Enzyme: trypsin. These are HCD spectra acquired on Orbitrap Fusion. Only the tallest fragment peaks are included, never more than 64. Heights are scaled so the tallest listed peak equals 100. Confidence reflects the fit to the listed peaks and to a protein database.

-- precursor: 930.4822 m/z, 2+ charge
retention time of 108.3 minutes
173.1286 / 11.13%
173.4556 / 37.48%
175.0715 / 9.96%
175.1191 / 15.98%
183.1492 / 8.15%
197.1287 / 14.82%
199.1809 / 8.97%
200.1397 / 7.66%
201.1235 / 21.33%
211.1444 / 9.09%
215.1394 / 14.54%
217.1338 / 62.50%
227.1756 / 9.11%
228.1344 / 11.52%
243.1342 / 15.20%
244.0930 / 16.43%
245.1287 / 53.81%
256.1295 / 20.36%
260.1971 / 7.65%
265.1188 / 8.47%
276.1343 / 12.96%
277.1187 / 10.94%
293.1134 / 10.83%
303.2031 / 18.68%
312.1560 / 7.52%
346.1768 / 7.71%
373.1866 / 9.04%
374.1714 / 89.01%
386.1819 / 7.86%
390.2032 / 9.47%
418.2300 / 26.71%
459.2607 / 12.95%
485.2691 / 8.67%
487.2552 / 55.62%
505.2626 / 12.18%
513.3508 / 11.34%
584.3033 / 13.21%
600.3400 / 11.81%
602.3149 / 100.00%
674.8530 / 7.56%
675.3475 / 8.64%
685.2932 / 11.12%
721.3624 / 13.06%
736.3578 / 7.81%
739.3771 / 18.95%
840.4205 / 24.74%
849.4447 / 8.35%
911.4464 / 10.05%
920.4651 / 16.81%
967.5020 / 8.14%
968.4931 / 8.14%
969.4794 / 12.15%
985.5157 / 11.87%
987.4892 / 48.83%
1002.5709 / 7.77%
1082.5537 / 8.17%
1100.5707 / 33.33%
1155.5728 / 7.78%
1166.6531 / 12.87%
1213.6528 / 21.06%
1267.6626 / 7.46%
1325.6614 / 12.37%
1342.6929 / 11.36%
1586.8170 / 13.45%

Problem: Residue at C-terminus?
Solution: Lysine, i.e. K.

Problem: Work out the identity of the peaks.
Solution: {"y3": 303.2031, "y4": 418.2300, "y5": 505.2626, "y6": 602.3149, "y7": 739.3771, "y8": 840.4205, "y9": 987.4892, "y10": 1100.5707, "y11": 1213.6528, "y12": 1342.6929, "y14": 1586.8170, "b2": 175.0715, "y5-H2O": 487.2552, "y6-H2O": 584.3033, "y7-H2O": 721.3624, "y9-H2O": 969.4794, "y10-H2O": 1082.5537, "b3-H2O": 256.1295, "int(VP)": 197.1287, "int(LI-CO)": 199.1809, "int(EL-CO)": 215.1394, "int(PF-CO)": 217.1338, "int(LI)": 227.1756, "int(EL)": 243.1342, "int(PF)": 245.1287, "int(FE)": 277.1187, "int(PFE)": 374.1714, "int(FTH)": 386.1819, "int(FEL)": 390.2032, "int(PFELI)": 600.3400}

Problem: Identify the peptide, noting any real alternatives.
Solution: SSVPFELIFTHPSDGVK (99%)